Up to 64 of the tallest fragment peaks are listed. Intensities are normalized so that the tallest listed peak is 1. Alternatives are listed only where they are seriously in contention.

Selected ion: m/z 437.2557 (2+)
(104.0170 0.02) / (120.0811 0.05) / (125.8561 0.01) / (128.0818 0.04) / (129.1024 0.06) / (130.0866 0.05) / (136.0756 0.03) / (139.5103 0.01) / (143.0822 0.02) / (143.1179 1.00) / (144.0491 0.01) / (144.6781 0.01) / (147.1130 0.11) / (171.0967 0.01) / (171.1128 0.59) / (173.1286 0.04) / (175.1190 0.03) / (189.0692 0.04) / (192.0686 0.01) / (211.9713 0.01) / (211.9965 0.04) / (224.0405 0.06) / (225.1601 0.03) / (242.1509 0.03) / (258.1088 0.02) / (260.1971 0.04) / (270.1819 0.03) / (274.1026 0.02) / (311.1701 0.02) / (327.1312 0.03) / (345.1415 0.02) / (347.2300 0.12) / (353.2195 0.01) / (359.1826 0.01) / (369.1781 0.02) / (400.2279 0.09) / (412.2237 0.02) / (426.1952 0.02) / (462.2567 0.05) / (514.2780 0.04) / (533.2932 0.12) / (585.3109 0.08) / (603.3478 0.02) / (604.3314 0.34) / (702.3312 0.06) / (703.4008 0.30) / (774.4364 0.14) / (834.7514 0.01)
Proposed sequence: VAVEQSLK [0.99]
Formula: C38H68N10O13
Precursor error: +0.1 ppm
Cleavages seen: 6 of 7
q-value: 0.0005
Protein match: Polyketide synthase PksL (pksL, Q05470)
Protein's organism: Bacillus subtilis
Observed mass: 872.497 Da
Ion assignments: 129.1024 -> y1-H2O, 130.0866 -> y1-NH3, 143.1179 -> a2, 147.1130 -> y1, 171.1128 -> b2, 258.1088 -> int(EQ), 260.1971 -> y2, 270.1819 -> b3, 327.1312 -> int(EQS-H2O), 345.1415 -> int(EQS), 347.2300 -> y3, 604.3314 -> y5, 703.4008 -> y6, 774.4364 -> y7

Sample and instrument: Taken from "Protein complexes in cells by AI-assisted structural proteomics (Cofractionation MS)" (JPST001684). Derived from Bacillus subtilis subsp. subtilis str. 168. Sample details: strain: 168. Peptides were produced with trypsin as the protease. Instrument of acquisition: Q Exactive.